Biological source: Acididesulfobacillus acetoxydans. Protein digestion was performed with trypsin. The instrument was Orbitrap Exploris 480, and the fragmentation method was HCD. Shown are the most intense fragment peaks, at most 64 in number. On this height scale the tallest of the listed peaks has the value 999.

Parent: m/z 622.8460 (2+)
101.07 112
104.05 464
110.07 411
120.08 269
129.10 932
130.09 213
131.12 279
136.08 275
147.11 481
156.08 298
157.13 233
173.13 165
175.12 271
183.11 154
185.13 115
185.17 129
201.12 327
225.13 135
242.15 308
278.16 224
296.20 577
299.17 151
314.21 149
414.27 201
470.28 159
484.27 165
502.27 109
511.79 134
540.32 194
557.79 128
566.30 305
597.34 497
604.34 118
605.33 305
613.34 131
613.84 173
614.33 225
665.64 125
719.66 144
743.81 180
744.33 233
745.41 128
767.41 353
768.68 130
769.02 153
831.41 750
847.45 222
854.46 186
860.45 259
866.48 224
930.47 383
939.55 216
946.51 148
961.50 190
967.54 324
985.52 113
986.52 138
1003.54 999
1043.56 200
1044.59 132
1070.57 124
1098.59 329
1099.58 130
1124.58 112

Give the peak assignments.
147.11 [y1+], 278.16 [y2+], 847.45 [y7+], 946.51 [y8+], 1003.54 [y9+], 502.27 [y9++], 566.30 [y10++], 242.15 [b2+], 299.17 [b3+], 854.46 [b8+], 967.54 [b9+], 484.27 [b9++], 1098.59 [b10+], 129.10 [y1-H2O+], 130.09 [y1-NH3+], 985.52 [y9-H2O+], 986.52 [y9-NH3+], 557.79 [y10-NH3++], 225.13 [b2-NH3+], 939.55 [a9+], 613.84 [precursor-H2O++], 614.33 [precursor-NH3++], 101.07 [imm Q], 104.05 [imm M]

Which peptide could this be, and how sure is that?
LQGVGRENLMK, confident, 99%
Probably mixed in: VTIVSM(+15.99)GPPQAK, charge 2, m/z 622.34; its peaks: 201.12 [b2+], 314.21 [b3+], 540.32 [y5+], 597.34 [y6+], 831.41 [y8+], 930.47 [y9+], 1043.56 [y10+]